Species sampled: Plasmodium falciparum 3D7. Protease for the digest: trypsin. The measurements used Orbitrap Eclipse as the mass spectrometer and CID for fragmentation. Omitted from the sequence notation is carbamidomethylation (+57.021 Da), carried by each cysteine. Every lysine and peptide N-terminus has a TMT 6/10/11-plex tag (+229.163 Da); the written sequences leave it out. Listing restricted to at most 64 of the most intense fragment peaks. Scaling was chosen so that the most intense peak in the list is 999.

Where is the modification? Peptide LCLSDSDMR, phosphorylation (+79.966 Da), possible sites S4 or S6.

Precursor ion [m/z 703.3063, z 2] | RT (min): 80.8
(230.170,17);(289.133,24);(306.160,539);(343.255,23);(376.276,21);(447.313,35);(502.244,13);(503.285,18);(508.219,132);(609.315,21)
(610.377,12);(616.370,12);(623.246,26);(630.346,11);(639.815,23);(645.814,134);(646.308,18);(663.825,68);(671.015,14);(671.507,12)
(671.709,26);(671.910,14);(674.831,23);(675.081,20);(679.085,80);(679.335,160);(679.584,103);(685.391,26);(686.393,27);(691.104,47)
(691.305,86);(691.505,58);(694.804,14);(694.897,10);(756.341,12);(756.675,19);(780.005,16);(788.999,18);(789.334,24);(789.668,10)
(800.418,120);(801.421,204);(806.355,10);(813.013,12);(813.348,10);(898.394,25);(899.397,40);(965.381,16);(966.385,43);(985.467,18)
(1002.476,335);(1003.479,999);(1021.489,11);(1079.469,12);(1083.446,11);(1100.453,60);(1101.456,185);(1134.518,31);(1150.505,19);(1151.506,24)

The evidence from y4 at 508.219, y5 at 623.246 and b5 at 898.394 fits S4 and not S6. The site is S4, that is, LCLS(ph)DSDMR.

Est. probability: 99%
Interpreted peaks: 230.170 whole tag | 289.133 y2-NH3 | 306.160 y2 | 343.255 b1 | 503.285 b2 | 508.219 y4 | 616.370 b3 | 623.246 y5 | 685.391 b4-H3PO4 | 800.418 b5-H3PO4 | 898.394 b5 | 965.381 y8-H3PO4 | 1002.476 b7-H3PO4 | 1100.453 b7